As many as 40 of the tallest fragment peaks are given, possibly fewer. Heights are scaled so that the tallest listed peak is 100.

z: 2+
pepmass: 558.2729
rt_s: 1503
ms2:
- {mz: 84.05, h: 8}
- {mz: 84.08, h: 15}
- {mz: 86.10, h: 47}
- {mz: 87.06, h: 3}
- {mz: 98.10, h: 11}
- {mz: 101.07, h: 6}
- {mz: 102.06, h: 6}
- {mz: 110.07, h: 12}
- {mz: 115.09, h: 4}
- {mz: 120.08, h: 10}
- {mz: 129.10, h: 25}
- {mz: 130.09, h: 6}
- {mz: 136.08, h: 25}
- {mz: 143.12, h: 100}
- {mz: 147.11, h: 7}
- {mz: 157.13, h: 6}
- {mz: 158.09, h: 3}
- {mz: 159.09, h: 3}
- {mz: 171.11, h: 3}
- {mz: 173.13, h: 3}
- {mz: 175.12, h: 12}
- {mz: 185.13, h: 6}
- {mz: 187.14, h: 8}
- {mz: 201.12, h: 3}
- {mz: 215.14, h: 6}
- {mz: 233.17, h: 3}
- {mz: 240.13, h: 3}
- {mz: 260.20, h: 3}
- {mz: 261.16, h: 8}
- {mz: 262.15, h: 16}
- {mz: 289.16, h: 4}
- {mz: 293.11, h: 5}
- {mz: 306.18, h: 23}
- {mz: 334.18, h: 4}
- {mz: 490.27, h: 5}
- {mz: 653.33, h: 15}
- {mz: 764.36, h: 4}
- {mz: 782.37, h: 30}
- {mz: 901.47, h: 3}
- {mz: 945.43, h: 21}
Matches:
* (+57.02)-IYEYVESR: 0.85
Elemental formula: C50H74N12O17
Share of listed intensity explained: 68%
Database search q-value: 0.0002
From protein: U4/U6 small nuclear ribonucleoprotein Prp31 (PRPF31, Q8WWY3)
Protein positions: 204-211
Protein's organism: Homo sapiens
Marked peaks: 84.05 is imm(E-H2O) | 86.10 is imm(L/I) | 102.06 is imm(E) | 136.08 is imm(Y) | 143.12 is a1 | 158.09 is y1-NH3 | 171.11 is b1 | 175.12 is y1 | 262.15 is y2 | 293.11 is internal-YE | 306.18 is a2 | 334.18 is b2 | 490.27 is y4 | 653.33 is y5 | 764.36 is y6-H2O | 782.37 is y6 | 945.43 is y7

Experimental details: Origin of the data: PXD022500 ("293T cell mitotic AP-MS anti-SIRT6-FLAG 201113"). The sample material stems from Homo sapiens. The sample: strain: HEK293T; material: cells; treatment: paclitaxel (mitotic arrest); time: mitosis; medium: DMEM with 10% fetal bovine serum; extract: anti-FLAG immunoprecipitation, in-gel digest. Proteolytic enzyme: trypsin. Measured on Q Exactive HF (HCD).